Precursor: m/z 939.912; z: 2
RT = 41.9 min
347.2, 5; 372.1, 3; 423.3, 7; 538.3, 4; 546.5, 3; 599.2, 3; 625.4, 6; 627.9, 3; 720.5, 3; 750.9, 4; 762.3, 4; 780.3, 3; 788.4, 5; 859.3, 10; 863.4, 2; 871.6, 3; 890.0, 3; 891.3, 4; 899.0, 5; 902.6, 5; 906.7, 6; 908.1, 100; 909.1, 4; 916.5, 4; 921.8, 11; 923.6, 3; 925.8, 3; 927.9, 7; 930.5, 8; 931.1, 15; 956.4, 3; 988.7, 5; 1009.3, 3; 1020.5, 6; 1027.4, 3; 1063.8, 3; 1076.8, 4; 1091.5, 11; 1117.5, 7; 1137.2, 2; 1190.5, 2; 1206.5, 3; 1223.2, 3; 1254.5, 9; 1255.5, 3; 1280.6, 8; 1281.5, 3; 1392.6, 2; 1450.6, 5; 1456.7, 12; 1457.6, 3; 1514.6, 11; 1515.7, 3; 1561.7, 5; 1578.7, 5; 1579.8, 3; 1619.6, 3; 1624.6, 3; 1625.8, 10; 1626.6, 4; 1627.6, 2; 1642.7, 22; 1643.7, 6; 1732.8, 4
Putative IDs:
#1 HVQSM[Oxidation]YEEAYSDYLK - 99%
Matched intensity: 44%; Cleavages seen: 12 of 14; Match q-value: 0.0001; From protein: Tetraspanin-2 (Tspan2, Q922J6); Position in protein: 119-133; Species: Mus musculus; Neutral mass: 1877.809 Da; Residues the ladder does not order: H1-V2, S4-M5
Ions assigned: y13 1642.7; p-H2O++ 931.1; b12 1456.7; b9 1091.5; y12 1514.6; y7 859.3; y13-NH3 1625.8; b10 1254.5; y10 1280.6; y9 1117.5; y3 423.3; b8 1020.5; y5 625.4; y13 iso1 1643.7; y6 788.4; b3-H2O 347.2; y13-NH3 iso1 1626.6; y4 538.3; b7 891.3; b6 762.3; b14 1732.8; y12 iso1 1515.7; b13 1619.6; b10 iso1 1255.5; b12 iso1 1457.6; b5 599.2; y10 iso1 1281.5; a7 863.4

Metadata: The sample originates from Mus musculus. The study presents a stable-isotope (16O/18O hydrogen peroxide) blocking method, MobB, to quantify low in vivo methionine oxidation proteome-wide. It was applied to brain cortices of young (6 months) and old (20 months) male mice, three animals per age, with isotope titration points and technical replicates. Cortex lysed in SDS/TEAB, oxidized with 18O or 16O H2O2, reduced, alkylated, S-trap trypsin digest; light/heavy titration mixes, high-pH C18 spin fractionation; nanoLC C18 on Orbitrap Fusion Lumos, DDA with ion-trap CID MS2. The sample: strain: C57BL/6; material: brain cortex. The peptides result from digestion with trypsin. The instrument in this experiment was Orbitrap Fusion Lumos; ions were fragmented by CID. Low-resolution MS/MS; allow 0.5 m/z on fragment masses.